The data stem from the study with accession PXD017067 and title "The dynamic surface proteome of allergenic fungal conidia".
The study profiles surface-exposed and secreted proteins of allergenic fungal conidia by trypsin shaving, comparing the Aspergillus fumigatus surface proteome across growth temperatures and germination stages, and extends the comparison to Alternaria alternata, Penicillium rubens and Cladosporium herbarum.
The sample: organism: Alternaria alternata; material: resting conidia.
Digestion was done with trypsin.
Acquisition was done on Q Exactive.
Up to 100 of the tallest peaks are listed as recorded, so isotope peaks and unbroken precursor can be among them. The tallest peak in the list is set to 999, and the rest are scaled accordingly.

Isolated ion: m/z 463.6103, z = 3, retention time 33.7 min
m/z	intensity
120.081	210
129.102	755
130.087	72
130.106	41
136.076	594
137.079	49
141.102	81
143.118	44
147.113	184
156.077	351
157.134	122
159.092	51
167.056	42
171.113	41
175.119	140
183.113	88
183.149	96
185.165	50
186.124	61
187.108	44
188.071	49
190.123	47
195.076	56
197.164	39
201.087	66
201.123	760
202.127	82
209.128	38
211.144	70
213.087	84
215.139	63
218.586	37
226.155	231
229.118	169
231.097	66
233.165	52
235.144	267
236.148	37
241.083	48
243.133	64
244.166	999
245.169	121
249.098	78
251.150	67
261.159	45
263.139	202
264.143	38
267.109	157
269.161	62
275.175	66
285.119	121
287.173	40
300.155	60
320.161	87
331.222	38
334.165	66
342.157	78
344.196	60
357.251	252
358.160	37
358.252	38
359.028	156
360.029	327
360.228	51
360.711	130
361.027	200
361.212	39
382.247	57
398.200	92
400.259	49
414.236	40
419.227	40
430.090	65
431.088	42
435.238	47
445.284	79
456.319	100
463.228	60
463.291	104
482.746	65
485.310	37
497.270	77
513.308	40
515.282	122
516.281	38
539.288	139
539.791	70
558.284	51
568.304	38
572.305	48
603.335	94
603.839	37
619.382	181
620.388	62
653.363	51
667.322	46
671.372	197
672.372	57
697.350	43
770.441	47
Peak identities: y1 +K (147.113) | y2 +P (244.166) | y3 +L (357.251) | y4 +V (456.319) | y5 +Y (619.382) | b3 +TGK (287.173) | b4 +L (400.259) | b5 +D (515.282) | b7 +VG (671.372) | b8 +V (770.441) | y1-H2O (129.102) | y1-NH3 (130.087) | y2-H2O (226.155) | b3-H2O (269.161) | b4-H2O (382.247) | b5-H2O (497.270) | b7-H2O (653.363) | internal GVY (320.161) | internal GKLD (414.236) | internal VGVY (419.227) | immonium Y (136.076) | y1-H2O iso1 (130.106) | immonium Y iso1 (137.079) | y2 iso1 (245.169) | y3 iso1 (358.252) | b5 iso1 (516.281) | y5 iso1 (620.388) | b7 iso1 (672.372)
ID: TGKLDVGVYVLPK (0.99)
Modified residues: none
Chemical formula: C65H109N15O18
Explained intensity: 41%
Bond coverage: 9 of 12
Precursor neutral mass: 1387.809 Da
Order not fixed by the main ion series: T1-K3, V6-G7